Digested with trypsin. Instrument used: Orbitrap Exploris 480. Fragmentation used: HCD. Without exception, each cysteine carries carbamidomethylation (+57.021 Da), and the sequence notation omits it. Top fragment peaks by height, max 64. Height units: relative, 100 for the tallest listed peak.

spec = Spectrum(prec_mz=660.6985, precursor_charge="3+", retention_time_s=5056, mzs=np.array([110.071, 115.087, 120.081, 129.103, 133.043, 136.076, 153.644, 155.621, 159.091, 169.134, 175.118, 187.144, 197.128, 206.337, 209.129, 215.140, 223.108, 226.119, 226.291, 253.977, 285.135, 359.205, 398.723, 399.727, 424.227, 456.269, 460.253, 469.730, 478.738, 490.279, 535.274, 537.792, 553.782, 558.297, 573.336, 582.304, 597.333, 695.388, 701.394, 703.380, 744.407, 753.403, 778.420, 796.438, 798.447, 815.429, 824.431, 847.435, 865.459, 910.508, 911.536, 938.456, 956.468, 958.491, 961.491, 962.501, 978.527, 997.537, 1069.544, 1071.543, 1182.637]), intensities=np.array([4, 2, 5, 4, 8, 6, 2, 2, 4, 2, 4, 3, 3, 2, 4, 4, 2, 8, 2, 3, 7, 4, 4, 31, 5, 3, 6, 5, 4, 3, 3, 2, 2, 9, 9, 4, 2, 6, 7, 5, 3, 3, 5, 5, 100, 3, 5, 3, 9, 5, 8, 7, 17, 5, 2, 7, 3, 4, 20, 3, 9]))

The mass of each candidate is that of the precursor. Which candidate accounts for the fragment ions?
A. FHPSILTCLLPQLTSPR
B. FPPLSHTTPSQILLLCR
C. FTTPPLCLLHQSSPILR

Choice A, FHPSILTCLLPQLTSPR.

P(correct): 0.99
Interpreted peaks:
  175.118 y1
  359.205 y3
  460.253 y4
  573.336 y5
  701.394 y6
  798.447 y7
  399.727 y7 2+
  911.536 y8
  456.269 y8 2+
  285.135 b2
  582.304 b5
  695.388 b6
  796.438 b7
  398.723 b7 2+
  956.468 b8
  478.738 b8 2+
  1069.544 b9
  535.274 b9 2+
  1182.637 b10
  778.420 b7-H2O
  938.456 b8-H2O
  469.730 b8-H2O 2+
  187.144 int(LT-CO)
  197.128 int(LT-H2O)
  215.140 int(LT)
  226.119 int(PQ)
  110.071 imm H
  120.081 imm F
  133.043 imm C(cam)